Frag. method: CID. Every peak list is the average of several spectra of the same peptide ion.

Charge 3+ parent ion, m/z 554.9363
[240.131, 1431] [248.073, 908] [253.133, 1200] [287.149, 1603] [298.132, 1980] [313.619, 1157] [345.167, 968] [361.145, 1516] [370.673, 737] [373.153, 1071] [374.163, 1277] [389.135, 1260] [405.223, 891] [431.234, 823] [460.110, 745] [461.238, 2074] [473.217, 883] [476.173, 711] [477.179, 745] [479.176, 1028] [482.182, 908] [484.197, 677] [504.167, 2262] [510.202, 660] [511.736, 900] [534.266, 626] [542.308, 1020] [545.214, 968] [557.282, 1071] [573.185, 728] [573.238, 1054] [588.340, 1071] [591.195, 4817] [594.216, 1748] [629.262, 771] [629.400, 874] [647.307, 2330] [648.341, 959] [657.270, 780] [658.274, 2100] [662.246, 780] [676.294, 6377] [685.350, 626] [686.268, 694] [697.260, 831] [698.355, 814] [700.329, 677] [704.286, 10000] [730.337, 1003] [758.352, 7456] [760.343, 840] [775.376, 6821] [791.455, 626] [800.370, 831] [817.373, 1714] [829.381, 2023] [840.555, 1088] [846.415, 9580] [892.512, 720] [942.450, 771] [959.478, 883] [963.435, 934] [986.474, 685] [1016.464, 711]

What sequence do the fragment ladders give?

The precursor ion (m/z 554.9363, charge 3+) has a neutral mass of 1661.787 Da.

y ions in order from the C-terminus, measured from water plus a proton (19.018):
y 461.238: +442.220 = a gap that this step does not resolve
y 647.307: +186.069 = W
y 775.376: +128.069 = Q
y 846.415: +71.039 = A
Interval from the last y ion to the full peptide (MH+): 816.38 = a gap that this step does not resolve

b series, read from the N-terminus, starting from a proton (1.007):
b 248.073: +247.066 = a gap that this step does not resolve
b 361.145: +113.072 = L/I
b 476.173: +115.028 = D
b 591.195: +115.022 = D
b 704.286: +113.091 = L/I
b 817.373: +113.087 = L/I
b 1016.464: +199.091 = a gap consistent with A + Q

Reading, N- to C-terminus: (247.066 Da)LDDLLAQW(442.220 Da) (unresolved stretches are given as masses). Any L could be I.

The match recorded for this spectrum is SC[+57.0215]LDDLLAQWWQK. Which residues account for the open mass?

247.066: SC[+57.0215], 247.063 by calculation
442.220: WQK, 442.233 by calculation
The whole peptide comes to 1661.787 Da, against 1661.787 measured.

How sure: confident
Assignments: y3 (461.238), y4 (647.307), y5 (775.376), y6 (846.415), y7 (959.478), b2 (248.073), b3 (361.145), b4 (476.173), b5 (591.195), b6 (704.286), b7 (817.373), b9 (1016.464), y5-NH3 (758.352), y6-NH3 (829.381), y7-NH3 (942.450), b5-H2O (573.185), b6-H2O (686.268), a6 (676.294), int C[+57.0215]LDD (504.167)